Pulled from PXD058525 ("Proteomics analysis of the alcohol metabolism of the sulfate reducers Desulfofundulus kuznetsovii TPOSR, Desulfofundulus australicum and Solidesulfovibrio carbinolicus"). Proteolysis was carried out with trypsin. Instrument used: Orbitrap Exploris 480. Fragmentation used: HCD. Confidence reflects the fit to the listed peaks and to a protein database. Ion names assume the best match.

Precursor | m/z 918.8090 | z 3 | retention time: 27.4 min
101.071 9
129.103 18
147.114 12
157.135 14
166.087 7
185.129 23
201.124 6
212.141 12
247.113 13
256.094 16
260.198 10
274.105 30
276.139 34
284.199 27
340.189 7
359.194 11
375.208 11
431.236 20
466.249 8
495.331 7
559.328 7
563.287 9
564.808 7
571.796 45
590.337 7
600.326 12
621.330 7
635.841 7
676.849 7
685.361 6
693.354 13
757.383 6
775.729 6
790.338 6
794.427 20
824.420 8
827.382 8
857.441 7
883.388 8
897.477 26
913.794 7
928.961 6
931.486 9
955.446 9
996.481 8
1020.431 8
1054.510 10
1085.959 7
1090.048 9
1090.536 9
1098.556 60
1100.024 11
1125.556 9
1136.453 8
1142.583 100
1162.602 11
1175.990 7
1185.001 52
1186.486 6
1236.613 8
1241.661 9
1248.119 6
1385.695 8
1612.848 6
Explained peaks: y1 at 147.11 | y2 at 260.20 | y5 at 590.34 | y7 at 794.43 | y8 at 931.49 | y8²⁺ at 466.25 | y10 at 1142.58 | y10²⁺ at 571.80 | y11 at 1241.66 | y11²⁺ at 621.33 | y12²⁺ at 685.36 | y17²⁺ at 928.96 | y20²⁺ at 1098.56 | y21²⁺ at 1162.60 | b2 at 185.13 | b3 at 284.20 | b4 at 431.24 | b5 at 559.33 | b10²⁺ at 564.81 | b11²⁺ at 600.33 | b12²⁺ at 635.84 | b13 at 1385.70 | b13²⁺ at 693.35 | b14²⁺ at 757.38 | b15 at 1612.85 | b23²⁺ at 1248.12 | y1-H2O at 129.10 | y10-NH3 at 1125.56 | y10-NH3²⁺ at 563.29 | y12-NH3²⁺ at 676.85 | y20-NH3²⁺ at 1090.05 | b5-CH4SO at 495.33 | a2 at 157.14 | p-CH4SO³⁺ at 897.48 | internal-VM(+15.99) at 247.11 | internal-M(+15.99)K at 276.14 | internal-PLE at 340.19 | internal-VM(+15.99)K at 375.21 | immonium Q at 101.07
Rank 1: ALVM(+15.99)KPLETEAADQVPNHGFAMQLK [0.99]
Backbone bonds with an ion: 16 of 24
Observed mass: 2753.405 Da